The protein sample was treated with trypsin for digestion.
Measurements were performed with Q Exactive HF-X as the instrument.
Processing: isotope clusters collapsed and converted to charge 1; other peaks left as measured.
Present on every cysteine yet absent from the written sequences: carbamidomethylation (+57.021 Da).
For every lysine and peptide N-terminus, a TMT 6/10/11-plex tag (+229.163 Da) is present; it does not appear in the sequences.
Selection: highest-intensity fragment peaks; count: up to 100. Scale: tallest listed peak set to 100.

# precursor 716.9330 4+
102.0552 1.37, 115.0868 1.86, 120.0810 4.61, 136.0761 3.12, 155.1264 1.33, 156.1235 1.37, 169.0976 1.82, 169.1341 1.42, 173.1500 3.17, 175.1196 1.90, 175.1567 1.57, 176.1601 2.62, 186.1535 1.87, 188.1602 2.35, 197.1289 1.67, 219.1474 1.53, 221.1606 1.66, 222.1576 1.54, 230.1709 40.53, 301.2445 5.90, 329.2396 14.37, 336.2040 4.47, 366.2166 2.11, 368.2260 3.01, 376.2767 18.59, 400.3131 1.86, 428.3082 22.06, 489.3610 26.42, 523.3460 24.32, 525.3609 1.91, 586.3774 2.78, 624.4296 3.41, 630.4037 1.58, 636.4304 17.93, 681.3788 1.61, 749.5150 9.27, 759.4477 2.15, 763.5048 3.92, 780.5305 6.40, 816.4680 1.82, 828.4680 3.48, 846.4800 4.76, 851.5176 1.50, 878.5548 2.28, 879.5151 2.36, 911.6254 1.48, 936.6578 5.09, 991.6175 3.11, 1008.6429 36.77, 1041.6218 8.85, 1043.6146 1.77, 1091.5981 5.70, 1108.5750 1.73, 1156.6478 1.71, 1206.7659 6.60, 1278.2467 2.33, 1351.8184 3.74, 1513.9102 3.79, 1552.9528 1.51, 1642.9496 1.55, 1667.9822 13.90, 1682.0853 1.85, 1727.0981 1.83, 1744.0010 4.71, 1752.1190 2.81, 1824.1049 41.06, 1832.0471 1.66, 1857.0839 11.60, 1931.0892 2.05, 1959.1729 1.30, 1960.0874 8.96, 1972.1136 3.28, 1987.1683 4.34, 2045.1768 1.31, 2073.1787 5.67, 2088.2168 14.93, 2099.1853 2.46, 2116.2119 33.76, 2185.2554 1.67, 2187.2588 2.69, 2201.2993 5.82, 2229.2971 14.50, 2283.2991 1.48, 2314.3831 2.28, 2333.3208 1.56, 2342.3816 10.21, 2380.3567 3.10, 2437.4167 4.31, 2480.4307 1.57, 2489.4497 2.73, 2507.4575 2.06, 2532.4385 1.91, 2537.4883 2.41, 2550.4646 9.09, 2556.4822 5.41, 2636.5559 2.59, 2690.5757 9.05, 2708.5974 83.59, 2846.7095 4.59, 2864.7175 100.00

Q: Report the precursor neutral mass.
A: Result 2863.703 Da; calc: (m/z − 1.00728) × 4.

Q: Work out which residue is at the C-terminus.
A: It is lysine (K).

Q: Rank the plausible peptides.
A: {"VVPVRLDLTEKDYEILFK": "confident, 99%"}

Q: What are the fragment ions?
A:
376.2767	y1
523.3460	y2
636.4304	y3
749.5150	y4
878.5548	y5
1041.6218	y6
1156.6478	y7
1513.9102	y8
1642.9496	y9
1744.0010	y10
1857.0839	y11
1972.1136	y12
2437.4167	y16
329.2396	b1
428.3082	b2
525.3609	b3
624.4296	b4
780.5305	b5
1008.6429	b7
1351.8184	b10
1824.1049	b12
1987.1683	b13
2116.2119	b14
2229.2971	b15
2342.3816	b16
2489.4497	b17
763.5048	b5-NH3
991.6175	b7-NH3
2099.1853	b14-NH3
301.2445	a1
400.3131	a2
1959.1729	a13
2088.2168	a14
2201.2993	a15
2314.3831	a16
2864.7175	p
169.1341	int VP-CO
197.1289	int VP
102.0552	E immonium
120.0810	F immonium
136.0761	Y immonium
230.1709	intact tag

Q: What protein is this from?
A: Gamma-glutamyl hydrolase (GGH, Q92820), residues 71 to 88.